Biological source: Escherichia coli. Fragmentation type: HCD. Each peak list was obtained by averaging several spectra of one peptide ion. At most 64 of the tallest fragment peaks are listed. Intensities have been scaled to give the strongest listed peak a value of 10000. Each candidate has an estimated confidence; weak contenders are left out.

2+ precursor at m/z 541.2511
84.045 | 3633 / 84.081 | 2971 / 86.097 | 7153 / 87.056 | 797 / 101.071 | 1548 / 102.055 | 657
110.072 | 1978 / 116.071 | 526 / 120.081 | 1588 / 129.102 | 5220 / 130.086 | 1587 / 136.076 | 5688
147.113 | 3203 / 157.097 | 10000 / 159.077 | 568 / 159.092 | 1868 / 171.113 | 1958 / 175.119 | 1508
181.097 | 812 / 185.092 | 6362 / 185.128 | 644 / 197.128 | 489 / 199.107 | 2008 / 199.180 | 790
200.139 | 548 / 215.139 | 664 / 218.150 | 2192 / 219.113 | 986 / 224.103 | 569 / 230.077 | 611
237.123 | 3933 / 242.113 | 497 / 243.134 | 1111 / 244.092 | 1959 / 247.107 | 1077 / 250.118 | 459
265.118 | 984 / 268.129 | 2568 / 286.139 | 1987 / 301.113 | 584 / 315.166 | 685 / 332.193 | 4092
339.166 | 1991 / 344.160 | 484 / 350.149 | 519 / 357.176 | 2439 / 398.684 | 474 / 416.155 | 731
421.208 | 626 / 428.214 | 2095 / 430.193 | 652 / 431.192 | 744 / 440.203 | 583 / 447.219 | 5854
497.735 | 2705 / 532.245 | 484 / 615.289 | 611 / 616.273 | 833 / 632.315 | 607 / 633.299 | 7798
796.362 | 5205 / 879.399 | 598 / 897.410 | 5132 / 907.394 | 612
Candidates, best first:
  SPTYWN[+0.9840]NAK	probable, 95%
Theoretical neutral mass: 1080.4876 Da
Bonds covered: 8 of 8
Protein match: Periplasmic oligopeptide-binding protein OppA (oppA, P23843)
Location: 233-241
Organism: Escherichia coli
Annotation: y(1) +K = 147.113 | y(2) +A = 218.150 | y(3) +N = 332.193 | y(4) +N[+0.9840] = 447.219 | y(5) +W = 633.299 | y(6) +Y = 796.362 | y(6)^2 = 398.684 | y(7) +T = 897.410 | y(8)^2 +P = 497.735 | b(2) +SP = 185.092 | b(3) +T = 286.139 | y(1)-H2O = 129.102 | y(1)-NH3 = 130.086 | y(2)-H2O = 200.139 | y(3)-NH3 = 315.166 | y(4)-NH3 = 430.193 | y(5)-NH3 = 616.273 | y(7)-H2O = 879.399 | y(7)-H2O^2 = 440.203 | b(3)-H2O = 268.129 | b(4)-H2O = 431.192 | a(2) = 157.097 | precursor-H2O^2 = 532.245 | int(PT-CO) = 171.113 | int(PT-H2O) = 181.097 | int(PT) = 199.107 | int(N[+0.9840]N) = 230.077 | int(TY-CO) = 237.123 | int(TY-H2O) = 247.107 | int(TY) = 265.118 | int(N[+0.9840]NA) = 301.113 | int(YW) = 350.149 | int(WN[+0.9840]N) = 416.155 | immonium K-NH3 = 84.081 | immonium N = 87.056 | immonium Y = 136.076 | immonium W = 159.092